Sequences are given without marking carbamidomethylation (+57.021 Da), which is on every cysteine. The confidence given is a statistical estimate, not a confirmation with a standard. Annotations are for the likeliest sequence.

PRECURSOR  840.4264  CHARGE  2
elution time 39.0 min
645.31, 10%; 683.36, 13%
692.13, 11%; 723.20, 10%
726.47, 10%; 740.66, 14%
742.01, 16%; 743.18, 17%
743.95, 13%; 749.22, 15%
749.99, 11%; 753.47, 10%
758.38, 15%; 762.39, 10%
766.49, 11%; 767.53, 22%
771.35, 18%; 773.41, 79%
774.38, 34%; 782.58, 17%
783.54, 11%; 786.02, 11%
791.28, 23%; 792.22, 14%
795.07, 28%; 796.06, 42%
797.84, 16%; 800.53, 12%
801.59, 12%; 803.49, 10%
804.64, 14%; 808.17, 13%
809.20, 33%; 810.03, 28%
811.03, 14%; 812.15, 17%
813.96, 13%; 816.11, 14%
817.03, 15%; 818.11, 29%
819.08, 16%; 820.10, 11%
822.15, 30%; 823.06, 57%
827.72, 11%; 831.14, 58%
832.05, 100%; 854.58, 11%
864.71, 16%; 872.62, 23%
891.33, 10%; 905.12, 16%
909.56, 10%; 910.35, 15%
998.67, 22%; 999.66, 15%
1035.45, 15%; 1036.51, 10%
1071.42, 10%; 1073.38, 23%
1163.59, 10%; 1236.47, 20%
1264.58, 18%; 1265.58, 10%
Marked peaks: 773.41 y6, 872.62 y7 +V, 1035.45 y8 +Y, 1163.59 y9 +Q, 1264.58 y10 +T, 645.31 b6, 791.28 b7-NH3, 831.14 precursor-H2O^2+, 774.38 y6 isotope, 792.22 b7-NH3 isotope, 1036.51 y8 isotope, 1265.58 y10 isotope
ID: QADTTQYVPMLERK
P(correct): 99%
Could also be: nothing close
Modified residues: none; Formula: C72H118N20O24S; Theoretical neutral mass: 1678.8349 Da; Precursor mass error: +2.0 ppm; Bond coverage: 5 of 13; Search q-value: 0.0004; Protein: Platelet-derived growth factor receptor alpha (Pdgfra, P26618); Position in protein: 736-749

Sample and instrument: The sample was sourced from Mus musculus. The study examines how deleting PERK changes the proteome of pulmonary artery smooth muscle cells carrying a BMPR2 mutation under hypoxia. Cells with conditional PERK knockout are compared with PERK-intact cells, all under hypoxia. Sample conditions: material: pulmonary artery smooth muscle cells; genotype: BMPR2 mutant, PERK conditional knockout; treatment: hypoxia. Protein digestion was performed with trypsin. Acquisition instrument: Orbitrap Fusion ETD. Fragments were measured at unit resolution, so match them within 0.5 m/z.